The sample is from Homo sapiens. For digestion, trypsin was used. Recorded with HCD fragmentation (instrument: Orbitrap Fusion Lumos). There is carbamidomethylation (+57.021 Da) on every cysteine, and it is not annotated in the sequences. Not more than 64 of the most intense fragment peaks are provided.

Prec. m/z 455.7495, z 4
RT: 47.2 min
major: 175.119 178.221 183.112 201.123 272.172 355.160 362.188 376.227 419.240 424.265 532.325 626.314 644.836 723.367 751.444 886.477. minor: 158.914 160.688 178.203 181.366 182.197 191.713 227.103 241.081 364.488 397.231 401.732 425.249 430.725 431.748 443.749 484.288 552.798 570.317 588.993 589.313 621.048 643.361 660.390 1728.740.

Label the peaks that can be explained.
[(175.119, "y1 +R"), (272.172, "y2 +P"), (419.240, "y3 +F"), (532.325, "y4 +I"), (660.390, "y5 +Q"), (886.477, "y7 +PE"), (443.749, "y7++"), (424.265, "b4"), (644.836, "b10++"), (643.361, "y5-NH3"), (355.160, "internal PEQ")]

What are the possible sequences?
ARPVMK[GG]HPEQIFPR, 99%